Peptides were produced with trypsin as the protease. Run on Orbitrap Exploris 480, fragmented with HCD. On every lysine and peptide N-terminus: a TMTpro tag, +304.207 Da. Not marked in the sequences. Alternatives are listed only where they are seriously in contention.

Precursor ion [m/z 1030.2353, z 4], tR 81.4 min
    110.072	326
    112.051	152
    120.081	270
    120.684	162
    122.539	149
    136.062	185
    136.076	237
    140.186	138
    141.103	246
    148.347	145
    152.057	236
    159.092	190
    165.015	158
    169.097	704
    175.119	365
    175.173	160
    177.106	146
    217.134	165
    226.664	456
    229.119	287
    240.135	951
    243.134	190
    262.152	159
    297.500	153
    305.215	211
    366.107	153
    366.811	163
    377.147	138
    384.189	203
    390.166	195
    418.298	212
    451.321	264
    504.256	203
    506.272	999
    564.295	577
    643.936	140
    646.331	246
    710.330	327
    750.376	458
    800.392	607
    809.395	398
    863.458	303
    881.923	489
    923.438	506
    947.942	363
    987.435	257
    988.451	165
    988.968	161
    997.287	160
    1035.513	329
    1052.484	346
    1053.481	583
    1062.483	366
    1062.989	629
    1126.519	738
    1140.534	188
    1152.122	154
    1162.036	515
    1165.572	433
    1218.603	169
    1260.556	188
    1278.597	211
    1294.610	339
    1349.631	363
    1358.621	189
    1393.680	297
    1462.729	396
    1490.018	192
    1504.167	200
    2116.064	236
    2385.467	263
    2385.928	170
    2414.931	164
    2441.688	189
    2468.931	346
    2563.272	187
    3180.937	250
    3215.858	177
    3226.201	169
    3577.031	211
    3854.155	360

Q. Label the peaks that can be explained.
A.
ion	m/z
y4	506.272
int APA	240.135
b17++	1126.519
b16++ isotope	1062.989
b12++	800.392
b16-H2O++	1053.481
b3	564.295
b18++	1162.036
y8-CH4SO	923.438
b13++	881.923
b4	750.376
y10-CH4SO	1165.572
y7-CH4SO	809.395
b11	1462.729
b16++	1062.483
y1	175.119
b10	1349.631
y9-CH4SO	1052.484
y11-CH4SO	1294.610
b7	1035.513
y6	710.330
imm(H)	110.072
b5	863.458
y12-CH4SO	1393.680
imm(F)	120.081
y8	987.435
y6-CH4SO	646.331
imm(Y)	136.076
whole tag	305.215
b9	1278.597
imm(W)	159.092
y11	1358.621
b15-H2O++	988.968
y2	262.152

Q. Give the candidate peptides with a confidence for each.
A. GSDWLGDQDAIHYMTEQAPAAVVELENYGM(+15.99)PFSR (prob. 99%)

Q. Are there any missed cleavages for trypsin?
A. No missed cleavages.

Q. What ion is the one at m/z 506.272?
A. m/z 506.272 is assigned as y4, that is, the last 4 residues (PFSR), charge 1+.

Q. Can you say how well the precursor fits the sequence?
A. The error is -0.9 ppm, given a calculated m/z of 1030.2362.